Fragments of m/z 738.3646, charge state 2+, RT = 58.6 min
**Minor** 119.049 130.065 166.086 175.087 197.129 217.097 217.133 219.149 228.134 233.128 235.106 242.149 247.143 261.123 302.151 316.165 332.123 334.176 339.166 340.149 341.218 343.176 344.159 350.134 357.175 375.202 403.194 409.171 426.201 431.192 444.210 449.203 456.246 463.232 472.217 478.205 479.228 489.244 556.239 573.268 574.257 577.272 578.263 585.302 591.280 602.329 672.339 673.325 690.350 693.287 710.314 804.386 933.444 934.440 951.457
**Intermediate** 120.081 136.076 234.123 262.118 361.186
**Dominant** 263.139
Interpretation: NFVQIDSFVYPF (0.99)
Formula: C73H98N14O19
Share of listed intensity explained: 87%
Bond coverage: 9 of 11
Organism: Drosophila melanogaster
Neutral mass: 1474.715 Da
Cleavage: one end was not made by the enzyme
Order not fixed by the main ion series: N1-F2, D6-S7
Peak annotations:
166.086  y(1)
263.139  y(2)
426.201  y(3)
672.339  y(5)
262.118  b(2)
361.186  b(3)
489.244  b(4)
602.329  b(5)
804.386  b(7)
951.457  b(8)
343.176  b(3)-H2O
344.159  b(3)-NH3
472.217  b(4)-NH3
585.302  b(5)-NH3
933.444  b(8)-H2O
234.123  a(2)
217.097  internal SF-H2O
219.149  internal FV-CO
228.134  internal VQ
233.128  internal YP-CO
235.106  internal SF
242.149  internal QI
247.143  internal FV
261.123  internal YP
316.165  internal SFV-H2O
332.123  internal DSF-H2O
334.176  internal SFV
341.218  internal VQI
350.134  internal DSF
357.175  internal QID
375.202  internal FVQ
444.210  internal QIDS
449.203  internal DSFV
456.246  internal VQID
120.081  Imm-F
136.076  Imm-Y

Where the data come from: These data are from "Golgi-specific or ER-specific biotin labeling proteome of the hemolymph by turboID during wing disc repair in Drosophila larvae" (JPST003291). Sampled organism(s): Drosophila melanogaster. Recorded for this sample: material: larval hemolymph; genotype: fat body Mgat2-V5-TurboID (Golgi-targeted); treatment: wing disc ablation. Digestion: trypsin. Acquired on Q Exactive with HCD.